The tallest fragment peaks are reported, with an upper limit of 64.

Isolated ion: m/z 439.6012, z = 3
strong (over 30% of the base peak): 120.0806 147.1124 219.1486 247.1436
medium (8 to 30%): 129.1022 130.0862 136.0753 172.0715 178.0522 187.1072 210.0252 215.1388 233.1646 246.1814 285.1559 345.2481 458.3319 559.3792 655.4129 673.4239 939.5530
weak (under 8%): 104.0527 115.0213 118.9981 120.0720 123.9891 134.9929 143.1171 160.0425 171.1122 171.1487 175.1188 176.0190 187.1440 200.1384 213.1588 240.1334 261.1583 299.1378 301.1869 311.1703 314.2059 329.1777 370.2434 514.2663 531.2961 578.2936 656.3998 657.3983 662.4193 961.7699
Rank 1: VFIGNLNTLVVK
Match confidence: 0.99
Monoisotopic mass: 1315.7864 Da
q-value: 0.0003
Assigned peaks:
* 147.11 = y1
* 246.18 = y2
* 345.25 = y3
* 458.33 = y4
* 559.38 = y5
* 673.42 = y6
* 247.14 = b2
* 531.30 = b5
* 129.10 = y1-H2O
* 130.09 = y1-NH3
* 655.41 = y6-H2O
* 656.40 = y6-NH3
* 939.55 = y9-H2O
* 514.27 = b5-NH3
* 219.15 = a2
* 143.12 = internal IG-CO
* 171.11 = internal IG
* 172.07 = internal GN
* 187.14 = internal TL-CO
* 213.16 = internal LV
* 215.14 = internal TL
* 233.16 = internal FI-CO
* 261.16 = internal FI
* 285.16 = internal IGN
* 314.21 = internal TLV
* 120.08 = F immonium

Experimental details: The study's record names Homo sapiens and Mus musculus. Recorded for this sample: material: heart; time: neonatal (postnatal day 1); extract: mitochondria-enriched protein extract. Enzyme used for proteolysis: trypsin. What were the spectra measured on? Q Exactive.